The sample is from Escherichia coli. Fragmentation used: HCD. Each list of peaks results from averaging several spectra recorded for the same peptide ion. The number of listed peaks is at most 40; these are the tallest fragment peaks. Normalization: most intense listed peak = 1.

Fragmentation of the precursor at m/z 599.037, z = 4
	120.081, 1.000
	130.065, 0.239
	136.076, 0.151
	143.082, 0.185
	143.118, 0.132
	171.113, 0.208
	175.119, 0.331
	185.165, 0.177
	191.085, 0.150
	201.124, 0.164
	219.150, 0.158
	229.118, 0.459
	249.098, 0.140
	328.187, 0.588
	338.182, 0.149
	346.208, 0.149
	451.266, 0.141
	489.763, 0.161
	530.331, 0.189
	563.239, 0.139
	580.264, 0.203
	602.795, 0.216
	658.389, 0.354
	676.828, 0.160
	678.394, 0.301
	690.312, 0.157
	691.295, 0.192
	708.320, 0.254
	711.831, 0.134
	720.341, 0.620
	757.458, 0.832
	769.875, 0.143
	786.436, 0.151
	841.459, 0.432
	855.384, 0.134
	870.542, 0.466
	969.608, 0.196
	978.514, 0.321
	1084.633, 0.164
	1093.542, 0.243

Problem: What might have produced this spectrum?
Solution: QHGWAQFVSMQDHYNLIYR (99%)

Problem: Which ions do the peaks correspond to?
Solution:
  175.119 y1 +R
  338.182 y2 +Y
  451.266 y3 +I
  678.394 y5 +NL
  841.459 y6 +Y
  978.514 y7 +H
  489.763 y7(2+)
  1093.542 y8 +D
  676.828 y10(2+) +MQ
  720.341 y11(2+) +S
  769.875 y12(2+) +V
  580.264 b5
  708.320 b6 +Q
  855.384 b7 +F
  602.795 y9-NH3(2+)
  711.831 y11-NH3(2+)
  249.098 b2-NH3
  563.239 b5-NH3
  690.312 b6-H2O
  691.295 b6-NH3
  120.081 immonium F
  136.076 immonium Y

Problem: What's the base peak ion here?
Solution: The peak at m/z 120.081 belongs to immonium F, i.e. the immonium ion of phenylalanine.

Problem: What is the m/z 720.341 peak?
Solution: Peak at m/z 720.341, assigned y11(2+): the last 11 residues (SMQDHYNLIYR), charge 2+.